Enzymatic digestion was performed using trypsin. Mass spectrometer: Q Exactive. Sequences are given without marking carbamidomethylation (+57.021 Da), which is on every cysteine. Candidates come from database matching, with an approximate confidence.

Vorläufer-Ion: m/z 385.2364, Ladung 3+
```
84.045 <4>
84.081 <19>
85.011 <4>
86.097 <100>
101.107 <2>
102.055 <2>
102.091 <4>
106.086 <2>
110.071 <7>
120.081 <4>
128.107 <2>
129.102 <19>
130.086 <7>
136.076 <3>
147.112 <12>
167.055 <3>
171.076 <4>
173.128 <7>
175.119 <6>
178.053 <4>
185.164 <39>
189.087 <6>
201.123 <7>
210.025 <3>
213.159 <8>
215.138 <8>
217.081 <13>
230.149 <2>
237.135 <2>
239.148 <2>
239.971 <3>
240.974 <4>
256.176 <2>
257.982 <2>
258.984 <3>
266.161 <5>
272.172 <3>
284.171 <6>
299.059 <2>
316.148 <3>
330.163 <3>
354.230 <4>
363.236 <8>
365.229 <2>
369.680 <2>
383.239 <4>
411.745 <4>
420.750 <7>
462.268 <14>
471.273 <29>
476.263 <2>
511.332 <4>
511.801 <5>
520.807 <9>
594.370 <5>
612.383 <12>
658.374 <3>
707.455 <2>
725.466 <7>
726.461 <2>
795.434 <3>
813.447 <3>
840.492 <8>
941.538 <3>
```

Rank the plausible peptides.
LVTDLTKVHK (confidence 0.99)

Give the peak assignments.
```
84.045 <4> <n/a>
84.081 <19> <K-NH3 immonium>
85.011 <4> <n/a>
86.097 <100> <L/I immonium>
101.107 <2> <K immonium>
102.055 <2> <n/a>
102.091 <4> <n/a>
106.086 <2> <n/a>
110.071 <7> <H immonium>
120.081 <4> <n/a>
128.107 <2> <n/a>
129.102 <19> <y1-H2O>
130.086 <7> <y1-NH3>
136.076 <3> <n/a>
147.112 <12> <y1>
167.055 <3> <n/a>
171.076 <4> <n/a>
173.128 <7> <internal-VT-CO>
175.119 <6> <n/a>
178.053 <4> <n/a>
185.164 <39> <a2>
189.087 <6> <internal-TD-CO>
201.123 <7> <internal-VT>
210.025 <3> <n/a>
213.159 <8> <b2>
215.138 <8> <internal-LT>
217.081 <13> <internal-TD>
230.149 <2> <internal-TK>
237.135 <2> <internal-VH>
239.148 <2> <n/a>
239.971 <3> <n/a>
240.974 <4> <n/a>
256.176 <2> <n/a>
257.982 <2> <n/a>
258.984 <3> <n/a>
266.161 <5> <y2-H2O>
272.172 <3> <n/a>
284.171 <6> <y2>
299.059 <2> <n/a>
316.148 <3> <internal-VTD>
330.163 <3> <internal-TDL>
354.230 <4> <y6-H2O^2+>
363.236 <8> <y6^2+>
365.229 <2> <y3-H2O>
369.680 <2> <n/a>
383.239 <4> <y3>
411.745 <4> <y7-H2O^2+>
420.750 <7> <y7^2+>
462.268 <14> <y8-H2O^2+>
471.273 <29> <y8^2+>
476.263 <2> <n/a>
511.332 <4> <y4>
511.801 <5> <y9-H2O^2+>
520.807 <9> <y9^2+>
594.370 <5> <y5-H2O>
612.383 <12> <y5>
658.374 <3> <n/a>
707.455 <2> <y6-H2O>
725.466 <7> <y6>
726.461 <2> <n/a>
795.434 <3> <n/a>
813.447 <3> <n/a>
840.492 <8> <y7>
941.538 <3> <y8>
```

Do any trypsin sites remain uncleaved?
1 found, after K7.